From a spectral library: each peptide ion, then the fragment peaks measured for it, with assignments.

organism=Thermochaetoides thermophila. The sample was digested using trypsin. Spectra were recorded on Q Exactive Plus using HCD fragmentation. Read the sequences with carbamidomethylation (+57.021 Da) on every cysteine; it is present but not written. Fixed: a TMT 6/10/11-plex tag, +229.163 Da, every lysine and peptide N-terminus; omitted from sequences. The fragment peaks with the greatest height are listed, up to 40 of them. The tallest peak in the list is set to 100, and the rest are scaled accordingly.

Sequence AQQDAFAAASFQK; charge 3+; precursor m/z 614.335
120.0805	67	imm(F)
136.0754	3	?
143.0811	4	internal-AA
173.4693	6	?
207.1124	8	?
219.1120	3	internal-AF
230.1696	10	tag ion
252.6703	3	y2²⁺
301.2061	3	b1
326.2042	3	y3²⁺
328.1643	3	?
336.6782	19	?
372.1968	31	?
376.2746	37	y1
422.7279	3	?
429.2643	7	b2
445.7308	25	?
481.2495	17	?
486.3241	3	y2-H2O
487.3059	12	y2-NH3
504.3330	48	y2
516.7682	4	?
557.3226	5	b3
651.4016	31	y3
672.3502	34	b4
720.4259	3	y4-H2O
721.4099	3	y4-NH3
738.4336	48	y4
742.3826	5	?
743.3872	100	b5
791.4609	4	y5-H2O
809.4703	23	y5
862.4604	5	a6
880.5069	13	y6
890.4554	36	b6
951.5450	5	y7
961.4922	24	b7
1032.5295	12	b8
1103.5629	5	b9
1172.5876	6	b10-H2O
Assignment confidence: very strong, 99%